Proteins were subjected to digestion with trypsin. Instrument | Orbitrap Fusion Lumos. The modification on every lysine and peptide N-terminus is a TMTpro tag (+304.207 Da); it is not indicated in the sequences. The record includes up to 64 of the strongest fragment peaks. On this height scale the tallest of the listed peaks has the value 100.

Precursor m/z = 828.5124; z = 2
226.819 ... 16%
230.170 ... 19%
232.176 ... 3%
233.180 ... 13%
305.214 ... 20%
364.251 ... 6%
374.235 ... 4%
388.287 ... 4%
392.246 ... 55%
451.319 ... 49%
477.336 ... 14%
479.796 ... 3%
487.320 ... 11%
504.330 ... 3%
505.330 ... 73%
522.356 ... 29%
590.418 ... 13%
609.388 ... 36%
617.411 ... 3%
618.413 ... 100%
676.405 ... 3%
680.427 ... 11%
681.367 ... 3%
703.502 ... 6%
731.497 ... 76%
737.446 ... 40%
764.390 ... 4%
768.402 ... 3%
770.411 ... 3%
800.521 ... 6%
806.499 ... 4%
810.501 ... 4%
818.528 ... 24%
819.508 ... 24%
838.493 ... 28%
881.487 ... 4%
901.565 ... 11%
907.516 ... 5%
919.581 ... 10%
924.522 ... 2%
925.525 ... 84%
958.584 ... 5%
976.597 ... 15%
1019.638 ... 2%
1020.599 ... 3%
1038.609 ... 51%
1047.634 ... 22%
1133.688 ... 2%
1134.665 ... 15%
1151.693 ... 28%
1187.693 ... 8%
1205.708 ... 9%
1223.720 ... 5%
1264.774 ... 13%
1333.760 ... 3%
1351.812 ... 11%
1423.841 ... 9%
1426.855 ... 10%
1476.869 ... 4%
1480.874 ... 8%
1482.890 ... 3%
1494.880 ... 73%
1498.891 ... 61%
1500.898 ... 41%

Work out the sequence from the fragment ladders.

Neutral precursor mass: 1655.010 Da, from m/z 828.5124 at charge 2+.

From the C-terminus, the y series, with water plus one proton (19.018) as its origin:
y1 451.319: +432.301 = K(+304.21)
y2 522.356: +71.037 = A
y3 609.388: +87.032 = S
y4 680.427: +71.039 = A
y5 737.446: +57.019 = G
y6 838.493: +101.047 = T
y7 925.525: +87.032 = S
y8 1038.609: +113.084 = L/I
y9 1151.693: +113.084 = L/I
y10 1264.774: +113.081 = L/I
Last y ion to whole peptide (MH+): 391.24 = S with the terminal +304.21

b ladder from the N-terminus, baseline proton = 1.007:
b1 392.246: +391.239 = S with the terminal +304.21
b2 505.330: +113.084 = L/I
b3 618.413: +113.083 = L/I
b4 731.497: +113.084 = L/I
b5 818.528: +87.031 = S
b6 919.581: +101.053 = T
b7 976.597: +57.016 = G
b8 1047.634: +71.037 = A
b9 1134.665: +87.031 = S
b10 1205.708: +71.043 = A
What is left from the last b ion to MH+ less water: 432.30 = K(+304.21)

Assigned peptide SIIISTGASAK, theoretical mass 1655.011 Da. The mass differences alone cannot distinguish L from I.

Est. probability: 99%
Annotation:
305.214  cleaved tag
364.251  a1
392.246  b1
451.319  y1
477.336  a2
487.320  b2-H2O
505.330  b2
522.356  y2
590.418  a3
609.388  y3
618.413  b3
680.427  y4
703.502  a4
731.497  b4
737.446  y5
800.521  b5-H2O
818.528  b5
819.508  p-H2O++
838.493  y6
901.565  b6-H2O
907.516  y7-H2O
919.581  b6
925.525  y7
958.584  b7-H2O
976.597  b7
1019.638  a8
1020.599  y8-H2O
1038.609  y8
1047.634  b8
1133.688  y9-H2O
1134.665  b9
1151.693  y9
1187.693  b10-H2O
1205.708  b10
1264.774  y10